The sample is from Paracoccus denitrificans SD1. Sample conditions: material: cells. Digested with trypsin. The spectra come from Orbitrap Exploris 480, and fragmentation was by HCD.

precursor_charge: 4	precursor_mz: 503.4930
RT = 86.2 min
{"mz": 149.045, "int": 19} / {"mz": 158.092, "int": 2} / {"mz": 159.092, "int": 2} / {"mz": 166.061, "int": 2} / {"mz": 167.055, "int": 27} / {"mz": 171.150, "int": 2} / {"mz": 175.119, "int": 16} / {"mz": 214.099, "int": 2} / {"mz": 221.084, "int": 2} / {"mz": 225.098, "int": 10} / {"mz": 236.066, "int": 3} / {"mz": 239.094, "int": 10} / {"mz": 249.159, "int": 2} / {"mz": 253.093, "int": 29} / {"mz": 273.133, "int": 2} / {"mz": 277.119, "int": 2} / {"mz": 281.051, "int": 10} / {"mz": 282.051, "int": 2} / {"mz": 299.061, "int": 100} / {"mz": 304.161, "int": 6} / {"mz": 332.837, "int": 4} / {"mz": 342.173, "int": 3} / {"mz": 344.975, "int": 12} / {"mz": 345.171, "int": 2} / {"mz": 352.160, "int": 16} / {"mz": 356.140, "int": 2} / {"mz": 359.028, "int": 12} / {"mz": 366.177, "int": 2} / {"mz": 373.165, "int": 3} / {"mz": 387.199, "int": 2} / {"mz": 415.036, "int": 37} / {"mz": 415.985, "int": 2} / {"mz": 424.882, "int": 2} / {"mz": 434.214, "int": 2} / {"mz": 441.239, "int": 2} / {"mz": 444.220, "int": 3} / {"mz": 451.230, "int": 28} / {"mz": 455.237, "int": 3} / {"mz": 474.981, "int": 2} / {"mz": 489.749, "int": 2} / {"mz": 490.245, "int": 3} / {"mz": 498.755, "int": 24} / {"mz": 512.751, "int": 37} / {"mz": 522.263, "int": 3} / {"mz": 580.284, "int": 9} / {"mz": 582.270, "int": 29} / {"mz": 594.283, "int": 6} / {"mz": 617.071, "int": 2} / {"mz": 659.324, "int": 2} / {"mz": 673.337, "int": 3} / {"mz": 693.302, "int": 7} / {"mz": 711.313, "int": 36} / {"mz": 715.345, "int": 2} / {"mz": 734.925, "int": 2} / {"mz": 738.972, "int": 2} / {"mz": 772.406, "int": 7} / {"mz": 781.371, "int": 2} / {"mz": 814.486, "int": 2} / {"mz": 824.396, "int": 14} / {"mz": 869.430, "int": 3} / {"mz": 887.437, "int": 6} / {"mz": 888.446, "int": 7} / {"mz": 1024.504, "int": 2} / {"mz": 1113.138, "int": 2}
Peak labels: 175.119 y1; 304.161 y2; 582.270 y4; 711.313 y5; 824.396 y6; 253.093 b2; 352.160 b3; 451.230 b4; 522.263 b5; 659.324 b6; 772.406 b7; 887.437 b8; 444.220 b8²⁺; 512.751 b9²⁺; 342.173 b9³⁺; 594.283 b10²⁺; 715.345 b12²⁺; 158.092 y1-NH3; 693.302 y5-H2O; 869.430 b8-H2O; 225.098 a2; 277.119 internal FE; 366.177 internal HLD
Likeliest peptide: DHVVAHLDHYLEMFER (99%)
Molecular formula: C90H131N25O26S; Cleavages seen: 13 of 15; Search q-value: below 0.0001; Observed mass: 2009.943 Da; Order not fixed by the main ion series: D1-H2, M13-F14